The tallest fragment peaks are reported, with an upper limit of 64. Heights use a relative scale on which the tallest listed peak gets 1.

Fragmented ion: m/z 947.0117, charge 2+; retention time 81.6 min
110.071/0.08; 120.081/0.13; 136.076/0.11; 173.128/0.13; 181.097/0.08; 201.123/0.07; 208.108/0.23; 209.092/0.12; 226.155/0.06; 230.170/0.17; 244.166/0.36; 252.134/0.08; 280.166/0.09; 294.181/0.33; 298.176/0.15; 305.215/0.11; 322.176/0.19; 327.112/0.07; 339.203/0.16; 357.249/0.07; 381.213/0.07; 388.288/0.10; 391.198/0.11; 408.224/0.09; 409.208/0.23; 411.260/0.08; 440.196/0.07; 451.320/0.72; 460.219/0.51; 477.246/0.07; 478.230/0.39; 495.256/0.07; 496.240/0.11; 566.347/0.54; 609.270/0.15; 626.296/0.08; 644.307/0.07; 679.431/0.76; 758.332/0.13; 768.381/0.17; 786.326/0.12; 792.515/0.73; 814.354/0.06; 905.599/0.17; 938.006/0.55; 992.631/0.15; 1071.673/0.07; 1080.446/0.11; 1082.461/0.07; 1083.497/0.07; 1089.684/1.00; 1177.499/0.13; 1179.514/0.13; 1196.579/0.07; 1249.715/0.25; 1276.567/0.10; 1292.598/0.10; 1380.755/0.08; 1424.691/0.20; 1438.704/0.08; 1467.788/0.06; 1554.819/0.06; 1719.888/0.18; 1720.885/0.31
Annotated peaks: y1 +K[TMTpro] (451.32) | y2 +D (566.35) | y3 +L (679.43) | y4 +I (792.52) | y5 +I (905.60) | y6 +S (992.63) | y7 +P (1089.68) | y8 +C[Carbamidomethyl] (1249.72) | y9 +M (1380.76) | y10 +S (1467.79) | y11 +S (1554.82) | b3 +QPL (339.20) | b6 +SSM (644.31) | y7-H2O (1071.67) | b2-H2O (208.11) | b2-NH3 (209.09) | b3-NH3 (322.18) | b4-H2O (408.22) | b4-NH3 (409.21) | b5-H2O (495.26) | b5-NH3 (496.24) | b6-H2O (626.30) | b7-H2O (786.33) | b10-H2O (1083.50) | b11-H2O (1196.58) | b13-H2O (1424.69) | prec-H2O(2+) (938.01) | int. LS-CO (173.13) | int. LS (201.12) | int. PLS-H2O (280.17) | int. PLS (298.18) | int. PSII (411.26) | tag ion (305.22)
Sequence: QPLSSMC[Carbamidomethyl]PSIILDK[TMTpro] 0.99
Mods: carbamidomethylation on C7 and a TMTpro tag on K14
Elemental formula: C76[13C]7H142N18[15N]2O25S2
Theoretical neutral mass: 1892.0072 Da
Explained intensity: 63%
Backbone bonds with an ion: 11 of 13
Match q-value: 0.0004

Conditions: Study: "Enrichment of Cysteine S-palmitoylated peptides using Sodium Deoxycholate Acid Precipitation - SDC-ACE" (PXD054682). Species listed for the study: Acyrthosiphon pisum and Mus musculus. The sample: material: tissue membrane protein fraction (pooled TMT mix of six tissues); tmt channels: kidney, heart, brain, liver, brown adipose tissue, white adipose tissue (2 replicates each), tissue mixture; extract: SDC-ACE enriched de-palmitoylated peptides; method: TMTpro labelling, high pH RP fractionation, Orbitrap Exploris 480, HCD; fraction: high pH fraction 05. The sample was digested using trypsin. Ion dissociation was performed by HCD.